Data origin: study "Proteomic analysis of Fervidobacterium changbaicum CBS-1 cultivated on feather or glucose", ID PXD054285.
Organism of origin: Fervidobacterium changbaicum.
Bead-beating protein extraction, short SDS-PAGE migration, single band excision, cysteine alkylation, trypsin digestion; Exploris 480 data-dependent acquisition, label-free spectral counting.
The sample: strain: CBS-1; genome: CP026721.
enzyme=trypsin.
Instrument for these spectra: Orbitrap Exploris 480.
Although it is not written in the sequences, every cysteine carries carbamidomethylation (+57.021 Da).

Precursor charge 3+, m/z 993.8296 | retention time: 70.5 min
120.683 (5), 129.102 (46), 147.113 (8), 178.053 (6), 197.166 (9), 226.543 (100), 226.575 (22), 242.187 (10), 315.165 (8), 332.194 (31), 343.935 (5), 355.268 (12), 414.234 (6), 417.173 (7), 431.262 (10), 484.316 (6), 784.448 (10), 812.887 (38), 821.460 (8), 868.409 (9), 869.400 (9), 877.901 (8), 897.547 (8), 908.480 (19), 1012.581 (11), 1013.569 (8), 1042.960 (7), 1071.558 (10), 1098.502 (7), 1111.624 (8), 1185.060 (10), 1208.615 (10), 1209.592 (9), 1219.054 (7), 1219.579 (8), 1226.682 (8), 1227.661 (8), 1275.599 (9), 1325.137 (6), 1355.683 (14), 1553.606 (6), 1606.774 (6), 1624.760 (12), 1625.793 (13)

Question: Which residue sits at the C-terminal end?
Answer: Lysine [K].

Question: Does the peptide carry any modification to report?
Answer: No modifications to list.

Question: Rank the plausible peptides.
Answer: KLIEQTAIDVDEPGFDHYSGYGLVNAK (almost certain, 99%)

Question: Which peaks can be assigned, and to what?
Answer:
* 147.113 = y1+
* 332.194 = y3+
* 431.262 = y4+
* 821.460 = y8+
* 908.480 = y9+
* 1071.558 = y10+
* 1208.615 = y11+
* 1624.760 = y15+
* 812.887 = y15++
* 1098.502 = y20++
* 242.187 = b2+
* 355.268 = b3+
* 484.316 = b4+
* 784.448 = b7+
* 897.547 = b8+
* 1012.581 = b9+
* 1111.624 = b10+
* 1226.682 = b11+
* 1355.683 = b12+
* 129.102 = y1-H2O+
* 315.165 = y3-NH3+
* 414.234 = y4-NH3+
* 1606.774 = y15-H2O+
* 868.409 = y16-H2O++

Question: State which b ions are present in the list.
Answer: b2, b3, b4, b7, b8, b9, b10, b11 and b12.